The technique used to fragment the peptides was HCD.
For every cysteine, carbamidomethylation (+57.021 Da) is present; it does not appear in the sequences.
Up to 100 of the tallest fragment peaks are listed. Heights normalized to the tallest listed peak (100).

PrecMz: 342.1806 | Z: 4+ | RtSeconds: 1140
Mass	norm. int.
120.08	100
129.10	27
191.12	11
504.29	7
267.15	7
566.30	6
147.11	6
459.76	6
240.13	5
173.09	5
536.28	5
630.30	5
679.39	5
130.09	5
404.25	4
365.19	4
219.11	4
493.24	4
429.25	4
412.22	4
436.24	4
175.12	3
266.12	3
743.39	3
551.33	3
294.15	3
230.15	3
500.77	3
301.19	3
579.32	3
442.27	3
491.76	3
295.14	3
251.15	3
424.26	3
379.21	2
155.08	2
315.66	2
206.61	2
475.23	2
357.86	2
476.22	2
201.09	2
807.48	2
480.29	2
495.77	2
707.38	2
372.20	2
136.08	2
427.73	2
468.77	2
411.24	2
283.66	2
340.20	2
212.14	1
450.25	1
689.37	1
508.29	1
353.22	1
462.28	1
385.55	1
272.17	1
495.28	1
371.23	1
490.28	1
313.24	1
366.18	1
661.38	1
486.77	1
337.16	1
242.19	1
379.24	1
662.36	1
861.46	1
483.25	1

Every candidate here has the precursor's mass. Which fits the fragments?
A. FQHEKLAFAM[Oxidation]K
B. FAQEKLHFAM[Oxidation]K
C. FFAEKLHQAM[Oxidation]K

Final answer: C, FFAEKLHQAM[Oxidation]K.

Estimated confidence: 0.99
Ion assignments: 147.11 (y1) | 294.15 (y2) | 365.19 (y3) | 493.24 (y4) | 630.30 (y5) | 315.66 (y5++) | 743.39 (y6) | 372.20 (y6++) | 436.24 (y7++) | 500.77 (y8++) | 536.28 (y9++) | 357.86 (y9+++) | 295.14 (b2) | 366.18 (b3) | 129.10 (y1-H2O) | 130.09 (y1-NH3) | 230.15 (y2-CH4SO) | 301.19 (y3-CH4SO) | 429.25 (y4-CH4SO) | 475.23 (y4-H2O) | 476.22 (y4-NH3) | 566.30 (y5-CH4SO) | 283.66 (y5-CH4SO++) | 679.39 (y6-CH4SO) | 340.20 (y6-CH4SO++) | 807.48 (y7-CH4SO) | 404.25 (y7-CH4SO++) | 427.73 (y7-NH3++) | 468.77 (y8-CH4SO++) | 491.76 (y8-H2O++) | 504.29 (y9-CH4SO++) | 267.15 (a2) | 173.09 (int(AE-CO)) | 191.12 (int(FA-CO)) | 201.09 (int(AE)) | 219.11 (int(FA)) | 242.19 (int(KL)) | 251.15 (int(LH)) | 266.12 (int(HQ)) | 337.16 (int(HQA)) | 353.22 (int(EKL-H2O)) | 371.23 (int(EKL)) | 379.21 (int(LHQ)) | 379.24 (int(KLH)) | 442.27 (int(AEKL)) | 450.25 (int(LHQA)) | 508.29 (int(EKLH)) | 120.08 (imm. F)